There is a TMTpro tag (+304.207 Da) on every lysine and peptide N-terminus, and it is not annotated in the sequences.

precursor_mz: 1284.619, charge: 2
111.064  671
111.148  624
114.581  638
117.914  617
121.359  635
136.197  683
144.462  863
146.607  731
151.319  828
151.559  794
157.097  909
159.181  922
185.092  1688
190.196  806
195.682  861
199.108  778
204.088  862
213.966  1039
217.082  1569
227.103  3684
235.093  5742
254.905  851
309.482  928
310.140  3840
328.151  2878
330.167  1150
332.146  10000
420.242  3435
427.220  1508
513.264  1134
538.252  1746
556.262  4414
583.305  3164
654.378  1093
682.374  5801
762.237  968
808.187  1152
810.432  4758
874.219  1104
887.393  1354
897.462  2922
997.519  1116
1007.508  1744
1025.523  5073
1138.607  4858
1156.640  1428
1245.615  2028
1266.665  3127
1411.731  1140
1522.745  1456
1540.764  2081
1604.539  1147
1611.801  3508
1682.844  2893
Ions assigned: 235.093 y2 +SE; 332.146 y3 +P; 887.393 y8; 420.242 b1 +D; 583.305 b2 +Y; 682.374 b3 +V; 810.432 b4 +Q; 897.462 b5 +S; 1025.523 b6 +Q; 1138.607 b7 +L; 1266.665 b8 +Q; 217.082 y2-H2O; 1007.508 b6-H2O; 1522.745 b11-NH3; 654.378 a3; 157.097 int. PS-CO; 185.092 int. PS; 199.108 int. PE-CO; 227.103 int. PE; 310.140 int. PET-H2O; 328.151 int. PET; 330.167 int. ETV; 427.220 int. PETV; 556.262 int. PETVE
Rank 1: DYVQSQLQGSEAAPETVEPSE (0.99)
Modified residues: only the fixed ones; Formula: C103[13C]7H171N25[15N]2O43; Explained intensity: 69%; From protein: Thioredoxin domain-containing protein 5 (Txndc5, Q91W90); Protein's organism: Mus musculus; Measured neutral mass: 2567.223 Da; Peptide ends: one end was not made by the enzyme

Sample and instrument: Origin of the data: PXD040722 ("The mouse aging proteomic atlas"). Source organism: Mus musculus. Sample details: strain: C57BL/6J; genotype: wild type; mixed in run: ages 6, 15, 24 and 30 months. Proteins were subjected to digestion with trypsin. For these measurements the instrument was Orbitrap Fusion Lumos.